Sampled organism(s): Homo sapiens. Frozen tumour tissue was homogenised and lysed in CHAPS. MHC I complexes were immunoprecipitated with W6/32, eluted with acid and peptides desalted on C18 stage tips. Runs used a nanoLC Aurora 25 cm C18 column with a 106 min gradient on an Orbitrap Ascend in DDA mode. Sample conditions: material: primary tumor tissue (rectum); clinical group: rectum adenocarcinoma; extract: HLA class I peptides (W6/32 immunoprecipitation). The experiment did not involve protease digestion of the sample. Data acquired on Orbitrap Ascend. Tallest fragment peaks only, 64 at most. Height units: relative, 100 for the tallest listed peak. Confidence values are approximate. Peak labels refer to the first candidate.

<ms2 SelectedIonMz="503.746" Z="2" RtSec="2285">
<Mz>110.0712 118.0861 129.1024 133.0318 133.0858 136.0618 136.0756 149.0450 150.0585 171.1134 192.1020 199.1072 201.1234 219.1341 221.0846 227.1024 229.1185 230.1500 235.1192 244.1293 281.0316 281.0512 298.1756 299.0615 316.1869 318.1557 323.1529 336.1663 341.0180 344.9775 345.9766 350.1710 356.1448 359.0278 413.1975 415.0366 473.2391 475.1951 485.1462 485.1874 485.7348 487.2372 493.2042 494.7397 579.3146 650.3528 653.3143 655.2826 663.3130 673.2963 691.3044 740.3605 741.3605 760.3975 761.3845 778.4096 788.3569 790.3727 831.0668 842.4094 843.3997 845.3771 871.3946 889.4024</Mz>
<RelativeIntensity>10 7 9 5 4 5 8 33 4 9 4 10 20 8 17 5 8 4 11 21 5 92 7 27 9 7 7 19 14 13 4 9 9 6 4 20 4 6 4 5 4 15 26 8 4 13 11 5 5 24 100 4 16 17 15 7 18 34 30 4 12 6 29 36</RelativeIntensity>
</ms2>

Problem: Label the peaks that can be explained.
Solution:
- imm H, 110.07
- y(1), 118.09
- a(2), 171.11
- b(2), 199.11
- y(2)-18, 201.12
- y(2), 219.13
- y(3)-18, 298.18
- y(3), 316.19
- b(3)-18, 318.16
- b(3), 336.17
- int PEE, 356.14
- int HPEE, 493.20
- precursor-18^2+, 494.74
- y(6)-18, 653.31
- a(6), 663.31
- b(6)-18, 673.30
- b(6), 691.30
- b(7), 788.36
- y(7)-18, 790.37
- b(8)-18, 871.39
- b(8), 889.40

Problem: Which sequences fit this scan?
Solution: TPHPEEPTV
P(correct): 0.99